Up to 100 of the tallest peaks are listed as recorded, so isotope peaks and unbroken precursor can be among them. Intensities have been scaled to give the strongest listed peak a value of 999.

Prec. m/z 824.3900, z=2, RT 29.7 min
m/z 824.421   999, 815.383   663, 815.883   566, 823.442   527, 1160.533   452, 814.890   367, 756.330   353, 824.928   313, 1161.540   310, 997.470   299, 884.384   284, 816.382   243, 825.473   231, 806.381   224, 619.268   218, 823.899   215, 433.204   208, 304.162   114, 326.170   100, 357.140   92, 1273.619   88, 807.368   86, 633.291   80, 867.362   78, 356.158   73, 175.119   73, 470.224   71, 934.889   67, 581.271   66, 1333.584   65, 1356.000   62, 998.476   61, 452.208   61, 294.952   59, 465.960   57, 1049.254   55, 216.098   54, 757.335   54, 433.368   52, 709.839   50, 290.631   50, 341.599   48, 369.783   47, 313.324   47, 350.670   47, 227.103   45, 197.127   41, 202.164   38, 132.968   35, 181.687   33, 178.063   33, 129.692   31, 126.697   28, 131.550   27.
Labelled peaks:
mz,ion
175.119,y1
304.162,y2
433.204,y3
619.268,y5
756.330,y6
884.384,y7
997.470,y8
1160.533,y9
1273.619,y10
216.098,b2
867.362,y7-NH3
356.158,b4-H2O
357.140,b4-NH3
470.224,b5-NH3
633.291,b6-NH3
814.890,p-H2O²⁺
815.383,p-NH3²⁺
757.335,y6 13C
815.883,p-NH3²⁺ 13C
816.382,p-NH3²⁺ 13C2
998.476,y8 13C
1161.540,y9 13C
Ranked matches:
1. QSGTIYLQHADEER at M+1 | 0.90
Formula: C69H107N21O26
Bonds covered: 10 of 13
From protein: Nuclear pore glycoprotein p62 (NUP62, P37198)
Species: Homo sapiens
Order not fixed by the main ion series: Q1-S2, G3-T4, A10-D11

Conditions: Taxon: Homo sapiens. Fragmentation | HCD.